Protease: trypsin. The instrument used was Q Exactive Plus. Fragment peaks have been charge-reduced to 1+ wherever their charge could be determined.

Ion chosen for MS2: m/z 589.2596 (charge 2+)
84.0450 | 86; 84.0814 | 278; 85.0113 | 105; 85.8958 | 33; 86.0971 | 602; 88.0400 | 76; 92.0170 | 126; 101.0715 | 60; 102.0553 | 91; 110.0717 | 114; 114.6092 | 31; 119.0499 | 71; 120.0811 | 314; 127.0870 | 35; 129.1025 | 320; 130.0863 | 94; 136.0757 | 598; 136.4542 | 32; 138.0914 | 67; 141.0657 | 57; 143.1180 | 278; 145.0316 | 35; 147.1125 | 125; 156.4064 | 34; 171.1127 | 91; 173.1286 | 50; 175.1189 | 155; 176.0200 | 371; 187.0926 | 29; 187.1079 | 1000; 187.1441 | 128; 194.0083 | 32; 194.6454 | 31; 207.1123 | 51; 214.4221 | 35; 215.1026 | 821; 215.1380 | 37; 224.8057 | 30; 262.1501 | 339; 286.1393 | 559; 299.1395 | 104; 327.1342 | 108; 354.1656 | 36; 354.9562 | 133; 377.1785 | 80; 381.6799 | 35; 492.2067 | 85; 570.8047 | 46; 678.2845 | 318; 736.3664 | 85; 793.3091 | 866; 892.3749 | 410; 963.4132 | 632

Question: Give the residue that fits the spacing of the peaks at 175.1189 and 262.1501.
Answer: The peaks are 87.0312 apart, matching serine (S) with residue mass 87.0320.

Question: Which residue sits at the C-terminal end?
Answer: The residue is arginine (R).

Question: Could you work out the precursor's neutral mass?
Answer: From (m/z − 1.00728) × 2 we get 1176.505 Da.

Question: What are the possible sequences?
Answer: DVAVDWDDSR [0.99]

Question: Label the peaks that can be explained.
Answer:
| m/z | ion |
|---|---|
| 175.1189 | y1 |
| 262.1501 | y2 |
| 377.1785 | y3 |
| 492.2067 | y4 |
| 678.2845 | y5 |
| 793.3091 | y6 |
| 892.3749 | y7 |
| 963.4132 | y8 |
| 215.1026 | b2 |
| 286.1393 | b3 |
| 88.0400 | a1 |
| 187.1079 | a2 |
| 143.1180 | internal VA-CO |
| 171.1127 | internal VA |

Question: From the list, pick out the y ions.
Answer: y1, y2, y3, y4, y5, y6, y7 and y8.